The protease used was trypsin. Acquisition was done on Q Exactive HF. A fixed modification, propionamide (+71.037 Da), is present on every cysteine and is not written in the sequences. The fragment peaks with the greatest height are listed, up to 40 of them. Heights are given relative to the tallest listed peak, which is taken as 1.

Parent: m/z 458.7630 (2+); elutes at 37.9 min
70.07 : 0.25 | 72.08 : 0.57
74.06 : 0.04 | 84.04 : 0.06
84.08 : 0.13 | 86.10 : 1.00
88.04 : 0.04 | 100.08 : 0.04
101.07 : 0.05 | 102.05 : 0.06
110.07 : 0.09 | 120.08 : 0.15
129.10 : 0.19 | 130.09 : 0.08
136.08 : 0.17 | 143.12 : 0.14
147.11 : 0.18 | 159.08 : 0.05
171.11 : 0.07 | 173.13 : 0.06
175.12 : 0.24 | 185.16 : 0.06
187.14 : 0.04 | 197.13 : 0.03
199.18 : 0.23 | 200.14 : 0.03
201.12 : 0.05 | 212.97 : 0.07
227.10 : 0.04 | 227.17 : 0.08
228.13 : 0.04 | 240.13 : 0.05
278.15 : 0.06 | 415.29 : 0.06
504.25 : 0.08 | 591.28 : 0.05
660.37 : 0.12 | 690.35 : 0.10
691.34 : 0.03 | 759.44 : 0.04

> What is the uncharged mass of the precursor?
915.511 Da; that is (m/z − 1.00728) times 2.

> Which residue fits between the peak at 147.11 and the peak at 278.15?
The gap comes to 131.04. The residue that fits is methionine (M), residue mass 131.04.

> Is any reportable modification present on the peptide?
No, nothing to report.

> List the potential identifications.
ILVSPEMK
Confidence in the match: very strong

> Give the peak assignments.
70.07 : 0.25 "imm(P)" | 72.08 : 0.57 "imm(V)"
74.06 : 0.04 "unassigned" | 84.04 : 0.06 "imm(E-H2O)"
84.08 : 0.13 "imm(K-NH3)" | 86.10 : 1.00 "imm(L/I)"
88.04 : 0.04 "unassigned" | 100.08 : 0.04 "unassigned"
101.07 : 0.05 "unassigned" | 102.05 : 0.06 "imm(E)"
110.07 : 0.09 "unassigned" | 120.08 : 0.15 "unassigned"
129.10 : 0.19 "y1-H2O" | 130.09 : 0.08 "y1-NH3"
136.08 : 0.17 "unassigned" | 143.12 : 0.14 "unassigned"
147.11 : 0.18 "y1" | 159.08 : 0.05 "unassigned"
171.11 : 0.07 "unassigned" | 173.13 : 0.06 "unassigned"
175.12 : 0.24 "unassigned" | 185.16 : 0.06 "unassigned"
187.14 : 0.04 "unassigned" | 197.13 : 0.03 "unassigned"
199.18 : 0.23 "a2" | 200.14 : 0.03 "unassigned"
201.12 : 0.05 "unassigned" | 212.97 : 0.07 "unassigned"
227.10 : 0.04 "internal PE" | 227.17 : 0.08 "b2"
228.13 : 0.04 "unassigned" | 240.13 : 0.05 "unassigned"
278.15 : 0.06 "y2" | 415.29 : 0.06 "unassigned"
504.25 : 0.08 "y4" | 591.28 : 0.05 "y5"
660.37 : 0.12 "unassigned" | 690.35 : 0.10 "y6"
691.34 : 0.03 "unassigned" | 759.44 : 0.04 "unassigned"

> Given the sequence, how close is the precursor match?
The mass error is +1.6 ppm, as the calculated m/z is 458.7622.